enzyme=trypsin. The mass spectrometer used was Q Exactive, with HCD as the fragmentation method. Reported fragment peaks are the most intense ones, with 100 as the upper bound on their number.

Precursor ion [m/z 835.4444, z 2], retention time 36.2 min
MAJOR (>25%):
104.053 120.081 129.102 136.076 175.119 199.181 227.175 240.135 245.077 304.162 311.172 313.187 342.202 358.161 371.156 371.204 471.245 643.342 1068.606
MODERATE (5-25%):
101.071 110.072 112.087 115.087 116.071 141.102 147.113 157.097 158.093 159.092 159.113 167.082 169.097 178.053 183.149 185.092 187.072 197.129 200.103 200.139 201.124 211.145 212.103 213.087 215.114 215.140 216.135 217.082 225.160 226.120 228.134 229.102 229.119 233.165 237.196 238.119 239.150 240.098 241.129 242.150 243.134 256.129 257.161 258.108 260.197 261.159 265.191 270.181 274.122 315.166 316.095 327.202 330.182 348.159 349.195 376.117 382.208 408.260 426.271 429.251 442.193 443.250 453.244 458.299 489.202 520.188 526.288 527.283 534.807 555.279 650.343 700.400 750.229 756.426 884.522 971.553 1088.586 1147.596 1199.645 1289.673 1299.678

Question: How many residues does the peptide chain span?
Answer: Its length is 14 residues.

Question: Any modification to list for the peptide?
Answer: None to report.

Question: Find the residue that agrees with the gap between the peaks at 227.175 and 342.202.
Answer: The observed gap, 115.027, agrees with the residue mass of aspartate (D), 115.027.

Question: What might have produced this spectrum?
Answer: LIDEMPSKIPIEER (confidence 99%)

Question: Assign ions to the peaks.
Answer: 104.053 [immonium M]; 112.087 [immonium R-NH3]; 158.093 [y1-NH3]; 175.119 [y1]; 199.181 [a2]; 227.175 [b2]; 304.162 [y2]; 313.187 [internal-PSK]; 342.202 [b3]; 358.161 [internal-IDE]; 376.117 [internal-DEM]; 426.271 [internal-PSKI]; 443.250 [a4]; 471.245 [b4]; 489.202 [internal-IDEM]; 534.807 [y9++]; 643.342 [y5]; 756.426 [y6]; 884.522 [y7]; 971.553 [y8]; 1068.606 [y9]; 1199.645 [y10]

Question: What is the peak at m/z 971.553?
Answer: The ion y8 accounts for m/z 971.553: the last 8 residues (SKIPIEER), charge 1+.

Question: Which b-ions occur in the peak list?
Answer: b2, b3 and b4.

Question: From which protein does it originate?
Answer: Glutamate dehydrogenase (A0A1I8H363), residues 60 to 73 (not unique: other genes encoding it, 2).